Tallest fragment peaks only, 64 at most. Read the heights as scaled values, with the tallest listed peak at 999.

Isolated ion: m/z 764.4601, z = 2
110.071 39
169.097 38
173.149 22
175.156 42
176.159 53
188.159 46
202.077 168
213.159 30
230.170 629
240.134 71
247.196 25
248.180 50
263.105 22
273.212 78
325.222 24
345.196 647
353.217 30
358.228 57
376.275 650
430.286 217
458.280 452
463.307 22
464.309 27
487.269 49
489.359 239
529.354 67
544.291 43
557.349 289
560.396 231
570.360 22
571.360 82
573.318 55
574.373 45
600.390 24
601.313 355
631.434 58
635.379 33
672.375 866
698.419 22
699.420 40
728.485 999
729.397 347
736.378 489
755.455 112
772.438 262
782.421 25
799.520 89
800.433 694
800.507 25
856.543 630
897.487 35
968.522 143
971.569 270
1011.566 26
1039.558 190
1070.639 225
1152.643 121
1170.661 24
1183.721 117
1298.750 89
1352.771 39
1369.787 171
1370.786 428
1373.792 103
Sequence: [TMT6plex]-DIVDGAPAAIK[TMT6plex], probability 99%
Error: -1.1 ppm | Explained intensity: 76% | Backbone bonds with an ion: 10 of 10 | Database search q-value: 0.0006
Peaks accounted for: [(169.097, "int. AP"), (213.159, "int. IV"), (230.170, "intact tag"), (240.134, "int. APA"), (345.196, "b1"), (353.217, "int. PAAI"), (376.275, "y1"), (430.286, "a2"), (458.280, "b2"), (489.359, "y2"), (529.354, "a3"), (557.349, "b3"), (560.396, "y3"), (631.434, "y4"), (672.375, "b4"), (728.485, "y5"), (729.397, "b5"), (755.455, "p-H2O 2+"), (772.438, "a6"), (782.421, "b6-H2O"), (799.520, "y6"), (800.433, "b6"), (856.543, "y7"), (897.487, "b7"), (968.522, "b8"), (971.569, "y8"), (1011.566, "a9"), (1039.558, "b9"), (1070.639, "y9"), (1152.643, "b10"), (1183.721, "y10")]

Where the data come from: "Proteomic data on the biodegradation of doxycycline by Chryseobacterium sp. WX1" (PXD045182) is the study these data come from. Organism(s): Chryseobacterium sp. P567. Experimental condition: strain: WX1; material: cells; time: 24 h; medium: doxycycline degradation medium. The proteins were cleaved with trypsin. Spectra were recorded on Orbitrap Exploris 480 using HCD fragmentation.